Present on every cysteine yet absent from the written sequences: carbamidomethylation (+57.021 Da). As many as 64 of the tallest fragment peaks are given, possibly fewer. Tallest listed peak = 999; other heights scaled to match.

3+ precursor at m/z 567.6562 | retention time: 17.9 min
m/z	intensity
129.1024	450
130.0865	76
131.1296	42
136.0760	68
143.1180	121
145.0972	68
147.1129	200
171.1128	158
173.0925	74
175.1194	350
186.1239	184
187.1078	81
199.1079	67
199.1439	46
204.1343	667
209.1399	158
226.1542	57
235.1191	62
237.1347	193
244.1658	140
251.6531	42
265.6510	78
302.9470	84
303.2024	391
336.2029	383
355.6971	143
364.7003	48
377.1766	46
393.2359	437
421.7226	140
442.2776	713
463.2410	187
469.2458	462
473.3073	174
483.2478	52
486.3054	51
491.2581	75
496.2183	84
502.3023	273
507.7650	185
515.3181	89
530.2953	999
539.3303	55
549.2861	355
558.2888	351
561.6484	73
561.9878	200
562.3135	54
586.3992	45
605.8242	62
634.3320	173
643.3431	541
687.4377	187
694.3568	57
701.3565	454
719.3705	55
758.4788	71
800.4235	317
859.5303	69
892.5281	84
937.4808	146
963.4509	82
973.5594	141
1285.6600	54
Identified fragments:
* 129.1024 = y1-H2O
* 130.0865 = y1-NH3
* 143.1180 = internal-IG-CO
* 145.0972 = internal-TA-CO
* 147.1129 = y1
* 171.1128 = internal-IG
* 173.0925 = internal-TA
* 186.1239 = y2-H2O
* 187.1078 = y2-NH3
* 199.1079 = internal-PT
* 204.1343 = y2
* 209.1399 = internal-VH-CO
* 235.1191 = internal-HP
* 237.1347 = internal-VH
* 265.6510 = b4++
* 303.2024 = y3
* 355.6971 = b6-H2O++
* 364.7003 = b6++
* 393.2359 = b3
* 421.7226 = b7++
* 463.2410 = b8-H2O++
* 473.3073 = y5
* 502.3023 = a4
* 507.7650 = b9++
* 530.2953 = b4
* 549.2861 = b10-H2O++
* 558.2888 = b10++
* 561.6484 = precursor-H2O+++
* 561.9878 = precursor-NH3+++
* 586.3992 = y6
* 605.8242 = b11-H2O++
* 634.3320 = b12-H2O++
* 643.3431 = b12++
* 687.4377 = y7
* 758.4788 = y8
* 859.5303 = y9
* 973.5594 = y10
Suggested sequence: RVHHPTNTATIGIVGK (confidence 99%)
Modified residues: none; Calculated monoisotopic mass: 1699.9482 Da; Cleavages seen: 12 of 15; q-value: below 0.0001; Protein: CTP synthase (pyrG, Q0RFC7); Residues: 287-302; Taxon: Frankia alni; Precursor neutral mass: 1699.947 Da; Order not fixed by the main ion series: R1-H3, P5-T6

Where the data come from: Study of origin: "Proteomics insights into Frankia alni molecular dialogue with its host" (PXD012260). Taxon: Frankia alni ACN14a. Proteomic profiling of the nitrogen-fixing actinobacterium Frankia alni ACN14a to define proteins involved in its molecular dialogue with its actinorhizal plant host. Experimental condition: strain: ACN14a. Digestion of the proteins employed trypsin. The mass spectrometer was Q Exactive.